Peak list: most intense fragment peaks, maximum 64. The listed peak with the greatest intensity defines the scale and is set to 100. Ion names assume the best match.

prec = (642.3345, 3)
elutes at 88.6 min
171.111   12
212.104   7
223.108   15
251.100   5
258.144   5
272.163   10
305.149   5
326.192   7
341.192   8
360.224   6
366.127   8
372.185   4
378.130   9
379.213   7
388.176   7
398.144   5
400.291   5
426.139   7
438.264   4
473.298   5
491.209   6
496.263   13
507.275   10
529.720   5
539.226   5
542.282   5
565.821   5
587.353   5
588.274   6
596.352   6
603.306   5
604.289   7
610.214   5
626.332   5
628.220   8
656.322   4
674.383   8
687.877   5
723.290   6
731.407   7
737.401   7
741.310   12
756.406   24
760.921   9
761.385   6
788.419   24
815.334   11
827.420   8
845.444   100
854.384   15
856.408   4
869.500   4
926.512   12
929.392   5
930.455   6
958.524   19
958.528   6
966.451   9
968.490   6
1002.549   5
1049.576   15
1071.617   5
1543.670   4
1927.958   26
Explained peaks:
mz,ion
171.111,IG internal
223.108,a2
251.100,b2
272.163,y3-NH3
360.224,y4
366.127,b3
378.130,DFD internal
491.209,DFDL internal
587.353,y7
610.214,b5-H2O
628.220,b5
674.383,y8
723.290,b6-H2O
731.407,y9
741.310,b6
788.419,y10
845.444,y11
854.384,b7
958.528,y12
1071.617,y13
Match: SYDFDLIIIGGGSGGLAAAK
Estimated probability: 99%
PTMs: none; Elemental formula: C87H137N21O28; Precursor neutral mass: 1923.982 Da

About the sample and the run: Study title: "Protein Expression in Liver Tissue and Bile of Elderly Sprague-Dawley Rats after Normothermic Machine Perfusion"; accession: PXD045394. Source organism: Rattus norvegicus. The sample: strain: Sprague-Dawley; material: liver tissue. Proteins were proteolysed with trypsin. MS/MS acquired on impact II.